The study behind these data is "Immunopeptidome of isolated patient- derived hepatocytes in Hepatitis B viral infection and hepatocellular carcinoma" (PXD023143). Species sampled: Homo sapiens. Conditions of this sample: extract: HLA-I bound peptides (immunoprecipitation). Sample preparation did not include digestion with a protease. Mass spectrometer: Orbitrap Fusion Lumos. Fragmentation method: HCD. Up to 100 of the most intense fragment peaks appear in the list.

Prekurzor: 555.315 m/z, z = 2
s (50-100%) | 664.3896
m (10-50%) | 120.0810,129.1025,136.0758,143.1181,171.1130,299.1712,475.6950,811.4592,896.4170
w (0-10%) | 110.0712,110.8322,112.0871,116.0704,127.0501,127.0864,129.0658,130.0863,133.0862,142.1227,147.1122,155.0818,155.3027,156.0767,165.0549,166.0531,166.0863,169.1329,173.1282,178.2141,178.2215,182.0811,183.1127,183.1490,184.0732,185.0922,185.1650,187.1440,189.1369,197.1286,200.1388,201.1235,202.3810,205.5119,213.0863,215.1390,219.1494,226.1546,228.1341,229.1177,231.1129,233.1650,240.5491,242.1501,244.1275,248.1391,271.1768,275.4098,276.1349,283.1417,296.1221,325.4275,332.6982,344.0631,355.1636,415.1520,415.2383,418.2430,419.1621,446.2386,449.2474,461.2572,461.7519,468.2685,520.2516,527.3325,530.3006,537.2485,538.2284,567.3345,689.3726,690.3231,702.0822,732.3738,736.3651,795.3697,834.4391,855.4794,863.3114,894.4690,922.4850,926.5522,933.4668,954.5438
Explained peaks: y(1) +H at 156.08; y(4) +GRV at 468.27; y(5) +V at 567.33; y(6) +P at 664.39; y(6) 2+ at 332.70; y(7) +F at 811.46; b(2) +GL at 171.11; b(3) +Q at 299.17; b(4) +F at 446.24; b(8) at 855.48; b(9) +V at 954.54; y(8)-NH3 at 922.49; y(8)-NH3 2+ at 461.75; a(2) at 143.12; a(3) at 271.18; a(4) at 418.24; a(9) at 926.55; PV-CO internal at 169.13; PV internal at 197.13; LQ internal at 242.15; QF-CO internal at 248.14; QF internal at 276.13; Imm-H at 110.07; Imm-R-NH3 at 112.09; Imm-F at 120.08
Call: GLQFPVGRVH
Chance of being right: 99%
Modified residues: none | Residues the ladder does not order: G1-L2, G7-R8